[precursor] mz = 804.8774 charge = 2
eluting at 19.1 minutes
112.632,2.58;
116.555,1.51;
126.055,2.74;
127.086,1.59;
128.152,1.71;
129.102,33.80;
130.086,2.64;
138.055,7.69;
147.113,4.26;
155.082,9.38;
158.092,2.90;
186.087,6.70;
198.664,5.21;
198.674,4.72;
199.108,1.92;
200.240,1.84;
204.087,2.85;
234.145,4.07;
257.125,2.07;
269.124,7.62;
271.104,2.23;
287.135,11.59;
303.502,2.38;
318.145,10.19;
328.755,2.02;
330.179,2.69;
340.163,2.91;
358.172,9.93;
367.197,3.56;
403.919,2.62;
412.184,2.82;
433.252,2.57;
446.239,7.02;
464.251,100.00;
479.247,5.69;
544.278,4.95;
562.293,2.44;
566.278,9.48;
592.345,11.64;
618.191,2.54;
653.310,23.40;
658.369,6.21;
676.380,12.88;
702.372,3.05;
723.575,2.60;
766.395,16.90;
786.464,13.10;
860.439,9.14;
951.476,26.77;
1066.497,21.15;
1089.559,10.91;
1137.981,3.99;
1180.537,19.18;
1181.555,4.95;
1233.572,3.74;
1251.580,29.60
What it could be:
1. ATNAANDGQLSSGSTSK, high
Modified residues: none; Chemical formula: C62H105N21O29; Mass error: +1.0 ppm; Share of listed intensity explained: 50%; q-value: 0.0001; Measured neutral mass: 1607.740 Da
Fragment ions: y1 = 147.113, y2 = 234.145, y5 = 479.247, y6 = 566.278, y7 = 653.310, y8 = 766.395, y10 = 951.476, y11 = 1066.497, y12 = 1180.537, y13 = 1251.580, b3 = 287.135, b4 = 358.172, y1-H2O = 129.102, y1-NH3 = 130.086, y13-H2O = 1233.572, b2-H2O = 155.082, b3-H2O = 269.124, b4-H2O = 340.163, b5-NH3 = 412.184, a4 = 330.179, int. NA-CO = 158.092, int. NA = 186.087, int. NAA = 257.125

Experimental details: The sample material stems from Schistosoma mansoni. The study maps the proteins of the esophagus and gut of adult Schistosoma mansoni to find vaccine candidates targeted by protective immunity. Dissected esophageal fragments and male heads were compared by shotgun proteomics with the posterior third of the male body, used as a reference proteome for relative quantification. The sample: material: esophageal fragment; time: adult, 45 days after mouse infection. Cleavage enzyme: trypsin.